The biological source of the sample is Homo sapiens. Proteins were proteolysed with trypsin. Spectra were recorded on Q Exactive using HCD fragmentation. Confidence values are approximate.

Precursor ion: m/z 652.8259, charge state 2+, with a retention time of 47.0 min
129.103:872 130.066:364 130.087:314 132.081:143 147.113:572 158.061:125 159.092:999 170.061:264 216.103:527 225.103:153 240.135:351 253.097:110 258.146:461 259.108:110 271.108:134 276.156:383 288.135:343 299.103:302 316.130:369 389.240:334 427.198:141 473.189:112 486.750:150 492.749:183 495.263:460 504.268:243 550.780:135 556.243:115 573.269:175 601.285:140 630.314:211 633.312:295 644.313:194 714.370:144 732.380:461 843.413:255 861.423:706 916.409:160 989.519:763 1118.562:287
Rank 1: WEKEVEDIEK
Est. probability: 99%
Next best: -
Calculated monoisotopic mass: 1303.6296 Da
Explained intensity: 75%
Cleavages seen: 9 of 9
Protein match: Phosphoenolpyruvate carboxykinase, cytosolic [GTP] (PCK1, P35558)
Position in protein: 585-594
Species: Homo sapiens
Termini: one end was not made by the enzyme
Residues the ladder does not order: none
Peak identities: 129.103 is y1-H2O, 130.087 is y1-NH3, 147.113 is y1, 159.092 is immonium W, 258.146 is y2-H2O, 276.156 is y2, 288.135 is a2, 316.130 is b2, 389.240 is y3, 427.198 is b3-NH3, 473.189 is internal-EVED, 486.750 is y8-NH3++, 495.263 is y8++, 504.268 is y4, 550.780 is y9-H2O++, 556.243 is b4-NH3, 573.269 is b4, 633.312 is y5, 644.313 is parent-NH3++, 714.370 is y6-H2O, 732.380 is y6, 843.413 is y7-H2O, 861.423 is y7, 916.409 is b7, 989.519 is y8, 1118.562 is y9